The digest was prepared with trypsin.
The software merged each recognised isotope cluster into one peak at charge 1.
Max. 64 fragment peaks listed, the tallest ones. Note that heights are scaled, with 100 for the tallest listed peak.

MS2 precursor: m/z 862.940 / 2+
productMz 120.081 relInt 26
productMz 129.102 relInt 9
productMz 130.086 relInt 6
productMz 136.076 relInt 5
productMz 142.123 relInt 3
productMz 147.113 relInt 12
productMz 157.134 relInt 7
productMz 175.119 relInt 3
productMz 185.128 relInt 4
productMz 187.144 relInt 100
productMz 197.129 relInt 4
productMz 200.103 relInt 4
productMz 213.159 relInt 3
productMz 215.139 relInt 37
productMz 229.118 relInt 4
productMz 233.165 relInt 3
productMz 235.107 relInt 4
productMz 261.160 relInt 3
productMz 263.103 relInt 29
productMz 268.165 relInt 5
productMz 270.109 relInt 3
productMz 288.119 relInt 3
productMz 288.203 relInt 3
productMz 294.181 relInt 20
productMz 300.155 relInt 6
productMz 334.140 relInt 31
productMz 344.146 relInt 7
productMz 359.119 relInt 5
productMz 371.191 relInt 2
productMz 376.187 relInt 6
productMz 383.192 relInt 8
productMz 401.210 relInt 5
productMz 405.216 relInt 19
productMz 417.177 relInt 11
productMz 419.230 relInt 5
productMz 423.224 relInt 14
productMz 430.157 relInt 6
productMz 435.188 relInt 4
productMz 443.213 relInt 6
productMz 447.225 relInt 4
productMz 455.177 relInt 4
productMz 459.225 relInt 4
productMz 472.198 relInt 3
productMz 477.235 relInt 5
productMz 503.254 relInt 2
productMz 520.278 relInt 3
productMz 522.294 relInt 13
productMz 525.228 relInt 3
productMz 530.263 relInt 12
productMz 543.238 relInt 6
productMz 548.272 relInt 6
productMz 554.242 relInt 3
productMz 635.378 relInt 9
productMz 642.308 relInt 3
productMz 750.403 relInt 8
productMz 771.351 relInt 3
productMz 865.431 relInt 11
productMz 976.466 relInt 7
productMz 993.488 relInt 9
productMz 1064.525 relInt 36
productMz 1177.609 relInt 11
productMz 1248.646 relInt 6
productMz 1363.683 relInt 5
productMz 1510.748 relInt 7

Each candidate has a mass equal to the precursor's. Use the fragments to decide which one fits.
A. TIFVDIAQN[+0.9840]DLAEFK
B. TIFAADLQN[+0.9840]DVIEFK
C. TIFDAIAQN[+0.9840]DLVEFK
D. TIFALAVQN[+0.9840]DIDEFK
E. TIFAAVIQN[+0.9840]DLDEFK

It is C, TIFDAIAQN[+0.9840]DLVEFK. Matched b and y ions by option: 6 for A, 10 for B, 16 for C, 6 for D and 6 for E.

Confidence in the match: 99%
Assignments: Imm-F (120.081), y1-H2O (129.102), y1-NH3 (130.086), y1 (147.113), int(AI-CO) (157.134), int(AI) (185.128), a2 (187.144), b2-H2O (197.129), int(AQ) (200.103), int(LV) (213.159), b2 (215.139), int(DL) (229.118), int(IF-CO) (233.165), int(FD-CO) (235.107), int(IF) (261.160), int(FD) (263.103), y2 (294.181), int(DAI) (300.155), int(FDA) (334.140), int(N[+0.9840]DL) (344.146), int(QN[+0.9840]D) (359.119), int(DAIA) (371.191), int(IFD) (376.187), y3-H2O (405.216), y3 (423.224), int(AQN[+0.9840]D) (430.157), int(N[+0.9840]DLV) (443.213), int(IFDA) (447.225), b4-H2O (459.225), b4 (477.235), a5 (520.278), y4 (522.294), b5-H2O (530.263), b5 (548.272), y5 (635.378), y6 (750.403), y7 (865.431), y8-NH3 (976.466), y8 (993.488), y9 (1064.525), y10 (1177.609), y11 (1248.646), y12 (1363.683), y13 (1510.748)